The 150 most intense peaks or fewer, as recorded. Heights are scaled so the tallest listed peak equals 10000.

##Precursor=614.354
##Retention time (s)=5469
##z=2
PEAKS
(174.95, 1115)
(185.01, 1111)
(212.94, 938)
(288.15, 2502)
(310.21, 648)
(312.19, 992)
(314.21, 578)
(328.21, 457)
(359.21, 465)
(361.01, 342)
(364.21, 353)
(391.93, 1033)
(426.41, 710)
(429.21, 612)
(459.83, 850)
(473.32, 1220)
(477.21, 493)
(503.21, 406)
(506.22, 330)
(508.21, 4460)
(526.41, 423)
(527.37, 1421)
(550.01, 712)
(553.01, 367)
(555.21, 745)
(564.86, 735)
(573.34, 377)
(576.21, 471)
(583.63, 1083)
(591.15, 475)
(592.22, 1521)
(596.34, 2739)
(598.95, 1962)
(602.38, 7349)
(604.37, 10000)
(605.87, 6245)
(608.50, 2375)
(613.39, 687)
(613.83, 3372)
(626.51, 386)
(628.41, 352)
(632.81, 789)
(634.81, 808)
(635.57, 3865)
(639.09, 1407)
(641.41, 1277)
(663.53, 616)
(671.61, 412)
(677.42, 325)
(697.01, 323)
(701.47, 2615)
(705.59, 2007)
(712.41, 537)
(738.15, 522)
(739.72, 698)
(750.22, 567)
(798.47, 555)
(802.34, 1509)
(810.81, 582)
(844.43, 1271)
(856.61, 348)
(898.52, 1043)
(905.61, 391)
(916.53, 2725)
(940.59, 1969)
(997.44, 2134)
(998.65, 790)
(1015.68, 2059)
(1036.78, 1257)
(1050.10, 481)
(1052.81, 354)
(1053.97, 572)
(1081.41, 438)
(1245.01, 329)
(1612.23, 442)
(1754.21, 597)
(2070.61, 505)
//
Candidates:
1. VLVNTVENALR, probability 99%
Modifications: none; Monoisotopic mass: 1226.6983 Da; Bonds covered: 9 of 10; Stretches of unproven order: L10-R11
Peaks accounted for: y5 = 602.38, y9^2+ = 508.21, y8 = 916.53, y6 = 701.47, y2 = 288.15, b6-H2O = 608.50, y9 = 1015.68, b9 = 940.59, y7 = 802.34, b5 = 527.37, y4 = 473.32, y8-H2O = 898.52, b3 = 312.19, y10^2+ = 564.86, b4 = 426.41, y3 = 359.21, b6 = 626.51

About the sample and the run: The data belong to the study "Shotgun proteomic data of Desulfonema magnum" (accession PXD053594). The sample was sourced from Desulfonema magnum str. Montpellier. Conditions of this sample: material: cells; medium: propionate; extract: whole-cell lysate, in-solution tryptic digest (shotgun). Protease: trypsin. Instrument | Bruker Daltonics amaZon series. Fragment masses are of low resolution, good to about 0.5 m/z.